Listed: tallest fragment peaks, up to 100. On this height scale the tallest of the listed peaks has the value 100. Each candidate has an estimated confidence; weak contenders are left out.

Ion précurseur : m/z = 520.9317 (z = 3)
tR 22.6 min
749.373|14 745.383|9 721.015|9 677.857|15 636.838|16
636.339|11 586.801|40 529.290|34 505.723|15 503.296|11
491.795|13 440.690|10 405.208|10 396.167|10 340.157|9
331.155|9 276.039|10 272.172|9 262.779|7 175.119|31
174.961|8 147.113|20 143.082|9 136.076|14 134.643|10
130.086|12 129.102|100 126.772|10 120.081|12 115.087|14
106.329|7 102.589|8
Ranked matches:
1. AAM(ox)VDVGRKPDTER, probability 0.99
Molecular formula: C63H109N21O23S; Precursor error: +0.4 ppm; Bonds covered: 7 of 13; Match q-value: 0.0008; Protein: Molybdenum cofactor biosynthesis protein 1 (MOCS1, Q9NZB8); Location: 491-504; Taxon: Homo sapiens; Stretches of unproven order: V6-R8, K9-D11, T12-E13
Peak assignments: 115.087 -> a2 | 143.082 -> b2 | 175.119 -> y1 | 405.208 -> y3 | 529.290 -> y9 2+ | 586.801 -> y10 2+ | 636.339 -> y11 2+ | 636.838 -> y11 2+ M+1 | 745.383 -> y6

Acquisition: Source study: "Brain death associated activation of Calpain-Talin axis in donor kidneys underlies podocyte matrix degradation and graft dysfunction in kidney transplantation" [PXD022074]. Organism(s): Homo sapiens. Sample conditions: run type: fraction series; material: kidney cortex biopsy, pooled; fraction: gel slice 20. Digested with trypsin. The mass spectrometer was Q Exactive HF.